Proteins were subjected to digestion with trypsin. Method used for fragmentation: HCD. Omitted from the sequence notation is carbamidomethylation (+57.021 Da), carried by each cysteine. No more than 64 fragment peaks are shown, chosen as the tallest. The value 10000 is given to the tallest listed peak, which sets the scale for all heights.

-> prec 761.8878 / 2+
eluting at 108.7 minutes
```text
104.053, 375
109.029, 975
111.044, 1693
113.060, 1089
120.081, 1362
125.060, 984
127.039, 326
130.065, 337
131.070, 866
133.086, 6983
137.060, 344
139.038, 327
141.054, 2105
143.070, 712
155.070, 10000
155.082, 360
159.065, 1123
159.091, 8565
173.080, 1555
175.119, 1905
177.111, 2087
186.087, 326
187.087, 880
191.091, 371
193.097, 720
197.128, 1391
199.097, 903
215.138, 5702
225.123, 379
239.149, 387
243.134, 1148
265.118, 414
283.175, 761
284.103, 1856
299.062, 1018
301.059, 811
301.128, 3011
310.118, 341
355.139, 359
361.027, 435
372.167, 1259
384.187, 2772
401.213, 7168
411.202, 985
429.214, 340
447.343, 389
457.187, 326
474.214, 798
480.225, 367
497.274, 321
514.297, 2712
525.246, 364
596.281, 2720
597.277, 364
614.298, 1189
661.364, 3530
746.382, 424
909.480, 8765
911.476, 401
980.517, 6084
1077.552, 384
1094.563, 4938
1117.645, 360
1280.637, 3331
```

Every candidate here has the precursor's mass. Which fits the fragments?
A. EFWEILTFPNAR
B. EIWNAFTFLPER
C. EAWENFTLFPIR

The answer is EIWNAFTFLPER, option B. Matches among the b and y ions: 1 for A, 10 for B and 1 for C.

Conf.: secure
Interpreted peaks: 909.480 y7 | 159.091 Imm-W | 401.213 y3 | 980.517 y8 | 215.138 a2 | 1094.563 y9 | 661.364 y5 | 1280.637 y10 | 301.128 int(WN) | 384.187 y3-NH3 | 596.281 b5-H2O | 514.297 y4 | 175.119 y1 | 120.081 Imm-F | 372.167 int(WNA) | 243.134 b2 | 411.202 b3-H2O | 225.123 b2-H2O | 525.246 b4-H2O | 429.214 b3 | 186.087 int(NA) | 497.274 y4-NH3